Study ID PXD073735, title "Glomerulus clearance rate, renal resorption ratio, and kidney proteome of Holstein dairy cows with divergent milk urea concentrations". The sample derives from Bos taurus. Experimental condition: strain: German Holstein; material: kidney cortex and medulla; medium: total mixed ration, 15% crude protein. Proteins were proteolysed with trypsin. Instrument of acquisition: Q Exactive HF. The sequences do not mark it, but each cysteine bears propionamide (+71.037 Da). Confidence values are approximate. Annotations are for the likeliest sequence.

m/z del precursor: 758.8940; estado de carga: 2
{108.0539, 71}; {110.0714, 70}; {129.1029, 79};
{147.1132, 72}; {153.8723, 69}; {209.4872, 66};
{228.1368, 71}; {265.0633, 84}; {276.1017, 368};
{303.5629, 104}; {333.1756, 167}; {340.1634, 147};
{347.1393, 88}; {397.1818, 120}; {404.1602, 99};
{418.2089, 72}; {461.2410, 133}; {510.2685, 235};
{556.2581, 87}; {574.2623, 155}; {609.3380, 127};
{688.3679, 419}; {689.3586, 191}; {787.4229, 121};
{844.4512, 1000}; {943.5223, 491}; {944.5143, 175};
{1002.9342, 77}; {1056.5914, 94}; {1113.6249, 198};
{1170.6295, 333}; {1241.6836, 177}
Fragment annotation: 147.1132 [y1 +K], 333.1756 [y3 +GE], 461.2410 [y4 +Q], 688.3679 [y7 +GGI], 787.4229 [y8 +V], 844.4512 [y9 +G], 943.5223 [y10 +V], 1056.5914 [y11 +L], 1113.6249 [y12 +G], 1170.6295 [y13 +G], 1241.6836 [y14 +A], 276.1017 [b3 +AGM(ox)], 347.1393 [b4 +A], 404.1602 [b5 +G], 574.2623 [b7 +GL], 129.1029 [y1-H2O], 340.1634 [b5-CH4SO], 397.1818 [b6-CH4SO], 510.2685 [b7-CH4SO], 556.2581 [b7-H2O], 609.3380 [b8-CH4SO]
ID: AGM(ox)AGGLVGVGGIQGEK 99%
Molecular formula: C63H109N19O22S
Explained intensity: 82%
Cleavages seen: 11 of 16
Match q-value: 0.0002
Specificity: one end was not made by the enzyme